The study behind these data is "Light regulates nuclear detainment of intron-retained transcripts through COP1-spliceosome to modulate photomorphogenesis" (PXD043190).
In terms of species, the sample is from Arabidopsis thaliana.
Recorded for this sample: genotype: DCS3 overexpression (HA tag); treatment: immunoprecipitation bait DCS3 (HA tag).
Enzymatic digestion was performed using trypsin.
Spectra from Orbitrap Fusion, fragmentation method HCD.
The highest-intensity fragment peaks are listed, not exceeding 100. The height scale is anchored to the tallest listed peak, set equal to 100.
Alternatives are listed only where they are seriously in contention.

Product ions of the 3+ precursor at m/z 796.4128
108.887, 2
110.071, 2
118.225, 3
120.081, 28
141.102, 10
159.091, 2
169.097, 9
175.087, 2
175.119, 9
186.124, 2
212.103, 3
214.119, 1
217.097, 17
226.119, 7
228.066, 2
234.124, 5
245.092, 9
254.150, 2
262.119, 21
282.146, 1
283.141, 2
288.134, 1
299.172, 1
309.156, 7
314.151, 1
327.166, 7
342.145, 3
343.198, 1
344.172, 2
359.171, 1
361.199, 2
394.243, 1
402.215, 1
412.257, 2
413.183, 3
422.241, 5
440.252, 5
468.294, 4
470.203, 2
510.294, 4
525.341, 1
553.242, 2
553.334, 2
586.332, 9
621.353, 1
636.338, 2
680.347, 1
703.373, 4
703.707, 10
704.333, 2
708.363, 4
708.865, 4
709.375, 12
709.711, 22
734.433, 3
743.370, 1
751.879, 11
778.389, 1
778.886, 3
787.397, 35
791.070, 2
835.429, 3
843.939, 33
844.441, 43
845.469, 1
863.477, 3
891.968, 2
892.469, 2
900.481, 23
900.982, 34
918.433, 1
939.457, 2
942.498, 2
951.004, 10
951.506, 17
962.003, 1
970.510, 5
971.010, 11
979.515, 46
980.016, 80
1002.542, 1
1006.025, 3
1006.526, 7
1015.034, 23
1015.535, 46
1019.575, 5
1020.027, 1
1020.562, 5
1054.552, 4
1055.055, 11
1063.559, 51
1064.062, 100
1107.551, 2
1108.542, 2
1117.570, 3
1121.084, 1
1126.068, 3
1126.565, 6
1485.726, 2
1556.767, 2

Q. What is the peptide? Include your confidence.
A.
1) FNPAGTLIASGSHDREIFLWR: firm

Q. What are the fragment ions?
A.
175.119 → y1
361.199 → y2
621.353 → y4
734.433 → y5
863.477 → y6
1019.575 → y7
510.294 → y7^2+
636.338 → y9^2+
708.363 → y11^2+
751.879 → y12^2+
787.397 → y13^2+
843.939 → y14^2+
900.481 → y15^2+
951.004 → y16^2+
979.515 → y17^2+
1015.034 → y18^2+
1063.559 → y19^2+
709.375 → y19^3+
262.119 → b2
359.171 → b3
344.172 → y2-NH3
845.469 → y6-H2O
1117.570 → y8-NH3
1485.726 → y12-NH3
743.370 → y12-NH3^2+
1556.767 → y13-NH3
778.389 → y13-H2O^2+
778.886 → y13-NH3^2+
835.429 → y14-NH3^2+
891.968 → y15-NH3^2+
942.498 → y16-NH3^2+
970.510 → y17-H2O^2+
971.010 → y17-NH3^2+
1006.025 → y18-H2O^2+
1006.526 → y18-NH3^2+
1054.552 → y19-H2O^2+
1055.055 → y19-NH3^2+
245.092 → b2-NH3
342.145 → b3-NH3
413.183 → b4-NH3
470.203 → b5-NH3
234.124 → a2
141.102 → PA-CO internal
169.097 → PA internal
212.103 → NP internal
226.119 → PAG internal
283.141 → NPA internal
327.166 → PAGT internal
343.198 → AGTL internal
440.252 → PAGTL internal
553.334 → PAGTLI internal
110.071 → Imm-H
120.081 → Imm-F
159.091 → Imm-W
708.865 → y11^2+ iso1
709.711 → y19^3+ iso1
844.441 → y14^2+ iso1
892.469 → y15-NH3^2+ iso1
900.982 → y15^2+ iso1
951.506 → y16^2+ iso1
980.016 → y17^2+ iso1
1015.535 → y18^2+ iso1
1064.062 → y19^2+ iso1